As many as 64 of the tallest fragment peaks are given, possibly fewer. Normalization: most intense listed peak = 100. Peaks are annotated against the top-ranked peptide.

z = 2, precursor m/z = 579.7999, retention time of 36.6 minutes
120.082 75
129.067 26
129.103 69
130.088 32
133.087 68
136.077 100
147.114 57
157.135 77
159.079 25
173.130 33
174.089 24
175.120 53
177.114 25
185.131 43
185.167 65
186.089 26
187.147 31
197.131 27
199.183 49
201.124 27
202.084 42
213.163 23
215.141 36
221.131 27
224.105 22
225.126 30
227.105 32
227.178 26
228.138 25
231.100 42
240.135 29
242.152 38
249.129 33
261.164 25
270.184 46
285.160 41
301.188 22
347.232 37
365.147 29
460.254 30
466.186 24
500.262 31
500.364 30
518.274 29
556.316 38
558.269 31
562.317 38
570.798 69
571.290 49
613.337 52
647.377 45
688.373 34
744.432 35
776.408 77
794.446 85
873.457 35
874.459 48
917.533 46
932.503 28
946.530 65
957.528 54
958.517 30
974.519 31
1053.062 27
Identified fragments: 120.082 is imm. F, 129.103 is y1-18, 130.088 is y1-17, 136.077 is imm. Y, 147.114 is y1, 174.089 is a2, 202.084 is b2, 347.232 is y3, 365.147 is b3, 570.798 is prec-18^2, 571.290 is prec-17^2, 647.377 is y6, 794.446 is y7
Top candidate: NSYFNSVSIK [almost certain]
Calculated mass: 1157.5717 Da | Error: +11.7 ppm | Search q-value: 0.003 | Neutral mass: 1157.585 Da | Stretches of unproven order: N1-S2, N5-V7, S8-I9

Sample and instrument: Enzyme used for proteolysis: trypsin. Precursors were fragmented using HCD; instrument: Orbitrap Fusion.